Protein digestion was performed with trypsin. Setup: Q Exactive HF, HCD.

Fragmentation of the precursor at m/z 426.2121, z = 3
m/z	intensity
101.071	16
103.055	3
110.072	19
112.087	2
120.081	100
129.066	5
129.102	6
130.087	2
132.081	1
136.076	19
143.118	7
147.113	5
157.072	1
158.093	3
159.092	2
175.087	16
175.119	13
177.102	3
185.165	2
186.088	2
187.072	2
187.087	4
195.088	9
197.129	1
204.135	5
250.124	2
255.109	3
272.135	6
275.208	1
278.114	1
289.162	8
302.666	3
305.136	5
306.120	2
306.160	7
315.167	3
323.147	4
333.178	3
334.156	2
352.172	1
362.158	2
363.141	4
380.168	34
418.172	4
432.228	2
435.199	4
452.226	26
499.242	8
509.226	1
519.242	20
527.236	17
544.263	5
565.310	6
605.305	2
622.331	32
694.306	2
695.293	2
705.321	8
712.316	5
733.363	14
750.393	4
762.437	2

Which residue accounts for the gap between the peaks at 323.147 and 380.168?
Delta = 57.021; match: glycine (G) (residue mass 57.021).

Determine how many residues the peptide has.
The peptide has 11 residues.

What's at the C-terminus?
R (arginine).

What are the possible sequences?
HGQGFQGLYNR
Posterior probability: 99%

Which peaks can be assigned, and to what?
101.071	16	Q immonium
103.055	3	none
110.072	19	H immonium
112.087	2	R-NH3 immonium
120.081	100	F immonium
129.066	5	none
129.102	6	none
130.087	2	none
132.081	1	none
136.076	19	Y immonium
143.118	7	none
147.113	5	none
157.072	1	none
158.093	3	y1-NH3
159.092	2	none
175.087	16	none
175.119	13	y1
177.102	3	none
185.165	2	none
186.088	2	internal GQ
187.072	2	none
187.087	4	none
195.088	9	b2
197.129	1	none
204.135	5	none
250.124	2	none
255.109	3	none
272.135	6	y2-NH3
275.208	1	none
278.114	1	internal YN
289.162	8	y2
302.666	3	none
305.136	5	b3-H2O
306.120	2	b3-NH3
306.160	7	none
315.167	3	none
323.147	4	b3
333.178	3	none
334.156	2	none
352.172	1	a4
362.158	2	b4-H2O
363.141	4	b4-NH3
380.168	34	b4
418.172	4	none
432.228	2	none
435.199	4	y3-NH3
452.226	26	y3
499.242	8	a5
509.226	1	b5-H2O
519.242	20	none
527.236	17	b5
544.263	5	none
565.310	6	y4
605.305	2	y5-NH3
622.331	32	y5
694.306	2	b7-H2O
695.293	2	b7-NH3
705.321	8	none
712.316	5	b7
733.363	14	y6-NH3
750.393	4	y6
762.437	2	none

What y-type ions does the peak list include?
y1, y2, y3, y4, y5 and y6.

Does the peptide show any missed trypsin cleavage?
No missed sites.

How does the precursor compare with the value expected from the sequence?
Since the calculated m/z is 426.2109, the error works out to +2.8 ppm.